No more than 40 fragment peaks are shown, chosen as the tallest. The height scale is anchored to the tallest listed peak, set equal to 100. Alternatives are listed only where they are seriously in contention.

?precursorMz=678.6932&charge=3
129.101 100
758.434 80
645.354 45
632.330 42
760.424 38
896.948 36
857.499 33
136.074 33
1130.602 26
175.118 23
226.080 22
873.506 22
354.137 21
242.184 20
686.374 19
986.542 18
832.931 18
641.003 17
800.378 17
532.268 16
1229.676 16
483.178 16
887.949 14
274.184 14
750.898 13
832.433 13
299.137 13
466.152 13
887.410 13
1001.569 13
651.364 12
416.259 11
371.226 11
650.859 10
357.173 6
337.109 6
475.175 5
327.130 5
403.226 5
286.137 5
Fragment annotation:
- y1, 175.118
- y3, 416.259
- y5, 632.330
- y6, 760.424
- y7, 873.506
- y8, 1001.569
- y9, 1130.602
- y10, 1229.676
- y11 2+, 650.859
- y12 2+, 686.374
- y13 2+, 750.898
- y14 2+, 832.433
- y15 2+, 896.948
- y16 3+, 641.003
- b2, 242.184
- b3, 371.226
- y15-H2O 2+, 887.949
- int. VEQ, 357.173
- imm. Y, 136.074
- y11 2+ isotope, 651.364
- y14 2+ isotope, 832.931
Peptide matches:
#1 LKEYEAAVEQLKSEQIR (fairly high, 90%)
Formula: C89H148N24O30; Order not shown by the fragments: S13-E14, Q15-I16

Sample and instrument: Organism of origin: Homo sapiens. Fragmentation was done with HCD.